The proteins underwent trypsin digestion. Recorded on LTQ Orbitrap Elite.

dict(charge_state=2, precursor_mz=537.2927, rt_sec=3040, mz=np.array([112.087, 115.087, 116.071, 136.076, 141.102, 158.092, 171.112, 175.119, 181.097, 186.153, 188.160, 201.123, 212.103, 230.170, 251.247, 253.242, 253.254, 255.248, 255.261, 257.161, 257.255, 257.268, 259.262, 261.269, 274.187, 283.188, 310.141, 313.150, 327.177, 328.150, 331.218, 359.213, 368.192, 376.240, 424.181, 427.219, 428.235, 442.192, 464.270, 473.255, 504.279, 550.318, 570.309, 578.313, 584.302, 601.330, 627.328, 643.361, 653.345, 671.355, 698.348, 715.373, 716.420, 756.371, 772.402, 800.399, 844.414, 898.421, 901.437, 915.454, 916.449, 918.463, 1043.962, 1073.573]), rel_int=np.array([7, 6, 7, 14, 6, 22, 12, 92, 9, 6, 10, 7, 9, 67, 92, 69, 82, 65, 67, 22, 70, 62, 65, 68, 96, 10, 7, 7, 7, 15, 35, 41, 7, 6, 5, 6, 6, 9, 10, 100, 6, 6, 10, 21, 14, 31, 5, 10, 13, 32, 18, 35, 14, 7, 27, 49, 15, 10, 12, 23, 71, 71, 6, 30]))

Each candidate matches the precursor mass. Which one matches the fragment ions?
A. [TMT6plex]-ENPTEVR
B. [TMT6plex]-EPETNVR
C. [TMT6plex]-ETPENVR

A
b and y ions matched to peaks: 10 for A, 5 for B and 5 for C.

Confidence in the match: 99%
Explained peaks:
112.087  Imm-R-NH3
158.092  y1-NH3
175.119  y1
230.170  whole tag
257.161  y2-NH3
274.187  y2
310.141  internal PTE-H2O
313.150  internal NPT
328.150  internal PTE
331.218  a1
359.213  b1
427.219  internal PTEV
442.192  internal NPTE
473.255  b2
504.279  y4
570.309  b3
584.302  y5-NH3
601.330  y5
643.361  a4
653.345  b4-H2O
671.355  b4
698.348  y6-NH3
715.373  y6
772.402  a5
800.399  b5
1073.573  p